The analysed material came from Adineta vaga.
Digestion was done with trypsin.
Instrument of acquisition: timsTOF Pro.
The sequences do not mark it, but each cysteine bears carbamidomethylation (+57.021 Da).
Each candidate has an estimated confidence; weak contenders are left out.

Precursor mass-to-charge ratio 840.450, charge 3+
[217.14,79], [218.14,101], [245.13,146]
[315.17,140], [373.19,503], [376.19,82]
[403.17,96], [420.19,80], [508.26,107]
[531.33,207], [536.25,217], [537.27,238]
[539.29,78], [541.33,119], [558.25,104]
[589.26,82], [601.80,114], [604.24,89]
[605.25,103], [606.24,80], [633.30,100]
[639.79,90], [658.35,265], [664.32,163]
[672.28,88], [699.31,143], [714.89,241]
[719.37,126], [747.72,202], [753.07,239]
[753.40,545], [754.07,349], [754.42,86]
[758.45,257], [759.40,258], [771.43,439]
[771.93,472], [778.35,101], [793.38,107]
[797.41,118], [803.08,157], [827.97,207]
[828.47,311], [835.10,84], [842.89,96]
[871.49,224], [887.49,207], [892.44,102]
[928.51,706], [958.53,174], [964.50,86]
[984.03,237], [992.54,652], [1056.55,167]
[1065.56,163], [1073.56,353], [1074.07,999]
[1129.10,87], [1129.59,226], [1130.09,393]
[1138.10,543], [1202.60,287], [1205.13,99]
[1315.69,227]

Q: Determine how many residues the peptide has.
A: It contains 21 residues.

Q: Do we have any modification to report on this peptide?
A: None to report.

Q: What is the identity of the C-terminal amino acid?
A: Arginine (R)

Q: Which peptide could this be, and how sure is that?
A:
- LMQYQNSILIIEDAENIIKDR [99%]

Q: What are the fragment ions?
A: 217.14 -> a2; 245.13 -> b2; 315.17 -> internal-NSI; 373.19 -> b3; 420.19 -> internal-QYQ; 508.26 -> a4; 531.33 -> y4; 536.25 -> b4; 601.80 -> y10 2+; 658.35 -> y11 2+; 664.32 -> b5; 714.89 -> y12 2+; 758.45 -> y6; 771.43 -> y13 2+; 771.93 -> y13 2+ iso1; 778.35 -> b6; 827.97 -> y14 2+; 828.47 -> y14 2+ iso1; 871.49 -> y15 2+; 887.49 -> y7; 928.51 -> y16 2+; 958.53 -> y8; 984.03 -> y17-NH3 2+; 992.54 -> y17 2+; 1065.56 -> y18-NH3 2+; 1073.56 -> y9; 1074.07 -> y18 2+; 1129.10 -> y19-H2O 2+; 1129.59 -> y19-NH3 2+; 1130.09 -> y19-NH3 2+ iso1; 1138.10 -> y19 2+; 1202.60 -> y10; 1315.69 -> y11

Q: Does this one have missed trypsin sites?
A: 1 skipped, after K19.

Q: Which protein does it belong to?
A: ATPase AAA-type core domain-containing protein (EDS130_LOCUS12962, A0A813WZ24, Adineta ricciae), residues 277 to 297 (shared; other genes: 12).